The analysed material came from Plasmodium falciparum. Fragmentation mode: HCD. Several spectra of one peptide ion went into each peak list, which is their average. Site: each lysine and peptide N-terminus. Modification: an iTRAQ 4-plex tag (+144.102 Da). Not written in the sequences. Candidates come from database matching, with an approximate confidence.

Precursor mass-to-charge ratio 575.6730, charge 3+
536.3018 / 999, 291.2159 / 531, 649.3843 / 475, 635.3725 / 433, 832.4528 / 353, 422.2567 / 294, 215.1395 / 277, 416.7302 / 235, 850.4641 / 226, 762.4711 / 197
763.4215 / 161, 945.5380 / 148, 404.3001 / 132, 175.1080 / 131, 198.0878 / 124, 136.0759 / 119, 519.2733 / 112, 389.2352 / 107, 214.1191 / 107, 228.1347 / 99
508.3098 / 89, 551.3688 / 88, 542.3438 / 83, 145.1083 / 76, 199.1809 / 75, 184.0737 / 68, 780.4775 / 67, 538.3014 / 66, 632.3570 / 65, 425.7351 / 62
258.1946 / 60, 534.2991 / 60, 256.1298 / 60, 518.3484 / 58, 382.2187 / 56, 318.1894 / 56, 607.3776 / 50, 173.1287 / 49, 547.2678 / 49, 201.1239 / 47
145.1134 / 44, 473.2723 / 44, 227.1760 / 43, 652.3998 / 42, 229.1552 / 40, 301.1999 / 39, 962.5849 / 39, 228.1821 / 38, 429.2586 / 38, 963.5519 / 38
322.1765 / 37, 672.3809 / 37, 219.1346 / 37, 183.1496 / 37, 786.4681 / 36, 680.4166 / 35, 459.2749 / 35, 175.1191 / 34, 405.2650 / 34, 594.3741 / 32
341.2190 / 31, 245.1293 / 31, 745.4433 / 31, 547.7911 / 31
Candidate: IMFVQSLILNMK (prob. 99%)
PTMs: only the fixed ones | Molecular formula: C74[13C]6H137N17[15N]2O18S2 | Monoisotopic mass: 1723.9972 Da | Matched intensity: 62% | Backbone bonds with an ion: 10 of 11 | Order not fixed by the main ion series: L9-N10
Fragment matches:
291.2159 → y_1
422.2567 → y_2
649.3843 → y_4
762.4711 → y_5
962.5849 → y_7
258.1946 → b_1
389.2352 → b_2
536.3018 → b_3
635.3725 → b_4
850.4641 → b_6
963.5519 → b_7
519.2733 → y_3-17
632.3570 → y_4-17
832.4528 → b_6-18
945.5380 → b_7-18
508.3098 → a_3
607.3776 → a_4
173.1287 → SL-28 internal
199.1809 → LI-28 internal
201.1239 → SL internal
227.1760 → LI internal
228.1347 → VQ internal
341.2190 → ILN internal
145.1083 → tag ion